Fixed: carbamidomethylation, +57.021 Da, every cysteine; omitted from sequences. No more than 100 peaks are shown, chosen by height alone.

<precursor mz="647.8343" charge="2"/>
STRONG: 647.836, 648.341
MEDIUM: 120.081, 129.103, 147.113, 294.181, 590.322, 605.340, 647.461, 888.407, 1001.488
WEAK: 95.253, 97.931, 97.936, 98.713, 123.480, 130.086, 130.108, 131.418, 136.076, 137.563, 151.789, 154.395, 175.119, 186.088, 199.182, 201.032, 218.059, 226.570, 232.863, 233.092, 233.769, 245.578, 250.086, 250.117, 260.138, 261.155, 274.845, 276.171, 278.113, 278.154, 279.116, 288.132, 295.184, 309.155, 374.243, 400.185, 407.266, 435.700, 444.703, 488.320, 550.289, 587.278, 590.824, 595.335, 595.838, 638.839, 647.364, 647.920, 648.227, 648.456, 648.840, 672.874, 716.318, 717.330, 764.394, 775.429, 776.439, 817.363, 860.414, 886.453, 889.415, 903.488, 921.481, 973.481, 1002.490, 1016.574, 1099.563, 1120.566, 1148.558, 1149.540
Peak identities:
| m/z | ion |
|---|---|
| 147.11 | y1 |
| 294.18 | y2 |
| 407.27 | y3 |
| 590.32 | y10++ |
| 587.28 | b5 |
| 716.32 | b6 |
| 817.36 | b7 |
| 888.41 | b8 |
| 444.70 | b8++ |
| 1001.49 | b9 |
| 1148.56 | b10 |
| 129.10 | y1-H2O |
| 130.09 | y1-NH3 |
| 276.17 | y2-H2O |
| 400.19 | b7-H2O++ |
| 435.70 | b8-H2O++ |
| 860.41 | a8 |
| 1120.57 | a10 |
| 647.84 | parent++ |
| 120.08 | F immonium |
| 130.11 | y1-H2O 13C |
| 295.18 | y2 13C |
| 590.82 | y10++ 13C |
| 648.34 | parent++ 13C |
| 648.84 | parent++ 13C2 |
| 889.42 | b8 13C |
| 1002.49 | b9 13C |
Best hit: DRDTVETALFK
Estimated confidence: 0.99
Modifications: none
Formula: C56H91N15O20
Calculated mass: 1293.6565 Da
Explained intensity: 70%
Backbone bonds with an ion: 7 of 10
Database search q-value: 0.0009
Protein's organism: Nematostella vectensis
Order not fixed by the main ion series: R2-V5

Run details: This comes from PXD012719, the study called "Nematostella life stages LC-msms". The specimen is from Nematostella vectensis. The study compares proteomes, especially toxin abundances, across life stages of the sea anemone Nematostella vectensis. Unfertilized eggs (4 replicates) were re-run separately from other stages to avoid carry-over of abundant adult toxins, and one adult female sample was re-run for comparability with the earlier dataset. The proteins underwent trypsin digestion. Mass spectrometer Q Exactive, fragmentation HCD.